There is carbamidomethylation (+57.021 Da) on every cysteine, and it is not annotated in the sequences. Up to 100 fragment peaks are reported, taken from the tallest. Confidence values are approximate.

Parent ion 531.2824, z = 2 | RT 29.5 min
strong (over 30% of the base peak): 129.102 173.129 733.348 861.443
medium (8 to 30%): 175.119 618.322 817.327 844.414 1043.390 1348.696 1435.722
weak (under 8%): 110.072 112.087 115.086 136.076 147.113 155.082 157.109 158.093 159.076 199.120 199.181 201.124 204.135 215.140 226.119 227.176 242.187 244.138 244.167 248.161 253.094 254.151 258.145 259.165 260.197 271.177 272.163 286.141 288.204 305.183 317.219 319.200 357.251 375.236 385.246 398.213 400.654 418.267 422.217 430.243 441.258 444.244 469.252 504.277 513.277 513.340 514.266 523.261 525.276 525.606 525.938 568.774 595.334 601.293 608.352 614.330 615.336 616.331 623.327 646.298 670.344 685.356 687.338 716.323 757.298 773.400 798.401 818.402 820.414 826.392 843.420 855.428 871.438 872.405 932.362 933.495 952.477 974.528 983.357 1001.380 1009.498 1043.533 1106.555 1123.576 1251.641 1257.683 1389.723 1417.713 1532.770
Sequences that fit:
#1 SLKDNESLR, very strong
Monoisotopic mass: 1060.5513 Da | Precursor mass error: -1.0 ppm | Cleavages seen: 8 of 8 | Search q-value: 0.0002 | Protein: Uncharacterized protein (g.30735, A0A1B6FGM1) | Residues the ladder does not order: none
Ions assigned: 861.44 is y7; 733.35 is y6; 173.13 is a2; 618.32 is y5; 844.41 is y7-NH3; 175.12 is y1; 974.53 is y8; 375.24 is y3; 201.12 is b2; 504.28 is y4; 158.09 is y1-NH3; 716.32 is y6-NH3; 242.19 is internal-LK; 157.11 is y1-H2O; 112.09 is immonium R-NH3; 444.24 is b4; 271.18 is y2-NH3; 422.22 is y7-H2O^2; 288.20 is y2; 687.34 is b6; 601.29 is y5-NH3

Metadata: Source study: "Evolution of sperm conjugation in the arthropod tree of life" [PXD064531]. Recorded for this sample: organism: Cuerna striata; material: spermatostyles (pooled from several males); extract: SDS-PAGE gel slice, in-gel tryptic digest; fraction: gel slice 2. Proteolysis: trypsin. The experiment used Orbitrap Fusion Lumos as its mass spectrometer.